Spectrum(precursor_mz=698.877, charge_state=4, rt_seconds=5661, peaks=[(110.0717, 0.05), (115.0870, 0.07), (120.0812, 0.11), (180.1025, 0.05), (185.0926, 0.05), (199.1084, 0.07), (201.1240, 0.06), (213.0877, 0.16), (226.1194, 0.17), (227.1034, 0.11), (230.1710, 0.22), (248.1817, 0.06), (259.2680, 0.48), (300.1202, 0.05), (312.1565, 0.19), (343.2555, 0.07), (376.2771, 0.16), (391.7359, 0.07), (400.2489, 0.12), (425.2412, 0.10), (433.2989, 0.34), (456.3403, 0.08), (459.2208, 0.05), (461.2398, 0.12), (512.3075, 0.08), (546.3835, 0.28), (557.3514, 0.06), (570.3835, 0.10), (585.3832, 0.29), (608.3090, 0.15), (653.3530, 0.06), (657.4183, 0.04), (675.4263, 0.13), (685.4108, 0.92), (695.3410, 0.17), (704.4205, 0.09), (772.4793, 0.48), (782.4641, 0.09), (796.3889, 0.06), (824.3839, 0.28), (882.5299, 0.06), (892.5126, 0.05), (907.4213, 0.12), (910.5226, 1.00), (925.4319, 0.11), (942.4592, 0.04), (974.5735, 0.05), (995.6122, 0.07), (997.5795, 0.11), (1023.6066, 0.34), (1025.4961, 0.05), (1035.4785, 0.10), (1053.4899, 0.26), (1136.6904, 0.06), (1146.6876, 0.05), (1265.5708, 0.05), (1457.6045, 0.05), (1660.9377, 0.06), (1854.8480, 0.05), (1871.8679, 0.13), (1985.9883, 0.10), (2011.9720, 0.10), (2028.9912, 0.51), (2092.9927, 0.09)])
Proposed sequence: (tmt)-AC(cam)FSETQPDVLIDLTTPEIGK(tmt), firm
Modified residues: a TMT 6/10/11-plex tag on the N-terminus, carbamidomethylation on C2 and a TMT 6/10/11-plex tag on K21; Chemical formula: C118[13C]8H204N26[15N]2O40S; Backbone bonds with an ion: 13 of 20; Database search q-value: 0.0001; Protein match: 4-hydroxy-tetrahydrodipicolinate reductase (dapB, A3F364); Residues: 64-84; Taxon: Bacillus subtilis; Order not shown by the fragments: A1-C2, P8-D9, V10-L14
Identified fragments: 120.0812 imm. F; 230.1710 tag ion; 312.1565 internal-PDV; 376.2771 y1; 425.2412 internal-PDVL; 433.2989 y2; 461.2398 b2; 546.3835 y3; 608.3090 b3; 653.3530 internal-PDVLID; 657.4183 y4-H2O; 675.4263 y4; 695.3410 b4; 772.4793 y5; 796.3889 a5; 824.3839 b5; 907.4213 b6-H2O; 925.4319 b6; 974.5735 y7; 1025.4961 a7; 1035.4785 b7-H2O; 1053.4899 b7; 1265.5708 b9

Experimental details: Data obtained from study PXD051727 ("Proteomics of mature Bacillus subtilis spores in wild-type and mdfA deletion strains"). Sample source (organism): Bacillus subtilis PY79. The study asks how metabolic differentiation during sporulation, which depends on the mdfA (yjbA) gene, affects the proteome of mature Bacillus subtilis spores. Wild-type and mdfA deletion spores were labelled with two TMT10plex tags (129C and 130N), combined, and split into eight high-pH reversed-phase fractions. The peptides come from proteins digested with trypsin. Instrument for these spectra: Orbitrap Fusion.